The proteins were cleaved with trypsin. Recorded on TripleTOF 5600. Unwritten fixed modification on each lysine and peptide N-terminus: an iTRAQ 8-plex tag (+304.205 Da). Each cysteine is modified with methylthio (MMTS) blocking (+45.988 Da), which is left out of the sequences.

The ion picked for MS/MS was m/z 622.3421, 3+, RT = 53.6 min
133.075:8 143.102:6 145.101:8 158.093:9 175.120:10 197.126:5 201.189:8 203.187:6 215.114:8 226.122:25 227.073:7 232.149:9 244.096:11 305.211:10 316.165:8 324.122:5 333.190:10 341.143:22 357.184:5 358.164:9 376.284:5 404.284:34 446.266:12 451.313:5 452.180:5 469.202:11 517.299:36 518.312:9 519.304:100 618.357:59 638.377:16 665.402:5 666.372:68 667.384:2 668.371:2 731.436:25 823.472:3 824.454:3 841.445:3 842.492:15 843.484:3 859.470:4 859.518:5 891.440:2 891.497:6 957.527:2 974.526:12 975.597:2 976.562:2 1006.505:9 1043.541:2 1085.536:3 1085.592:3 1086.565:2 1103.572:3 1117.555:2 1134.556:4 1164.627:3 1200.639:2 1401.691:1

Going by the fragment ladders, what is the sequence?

In neutral form, the 3+ precursor at m/z 622.3421 has a mass of 1864.004 Da.

y series, C-terminal end first, starting from the mass of water plus a proton (19.018):
y1 175.120: +156.102 = R
y3 333.190: +158.070 = possibly A + S, or G + T
y4 446.266: +113.076 = L/I
y5 517.299: +71.033 = A
y6 618.357: +101.058 = T
y7 731.436: +113.079 = L/I
y9 974.526: +243.090 = possibly D + Q, or E + N, or G + W
Mass difference, last y ion to MH+: 890.49 = a gap (residues unknown)

b ions in order from the N-terminus, measured from a proton (1.007):
b1 404.284: +403.277 = V with the terminal +304.21
b2 519.304: +115.020 = D
b3 666.372: +147.068 = F
b5 891.497: +225.125 = possibly P + Q
b6 1006.505: +115.008 = D
b7 1134.556: +128.051 = Q

Partial sequence: VDF(225.125 Da)DQLTAL(158.070 Da)R. L is written for L/I.

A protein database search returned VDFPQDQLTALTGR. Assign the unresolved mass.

225.125 Da is PQ, whose residues add up to 225.111.
158.070 Da is TG, whose residues add up to 158.069.
Total: 1864.000 Da calculated, 1864.004 Da from the precursor.

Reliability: confident, 99%
Matched peaks: y(1)-NH3 (158.093), y(1) (175.120), y(2)-NH3 (215.114), tag ion (305.211), y(3)-NH3 (316.165), y(3) (333.190), PQD internal (341.143), a(1) (376.284), b(1) (404.284), y(4) (446.266), PQDQ internal (469.202), y(5) (517.299), b(2) (519.304), y(6) (618.357), a(3) (638.377), b(3) (666.372), y(7) (731.436), b(5) (891.497), y(9) (974.526), b(6) (1006.505), y(10)-NH3 (1085.536), b(7)-NH3 (1117.555), b(7) (1134.556)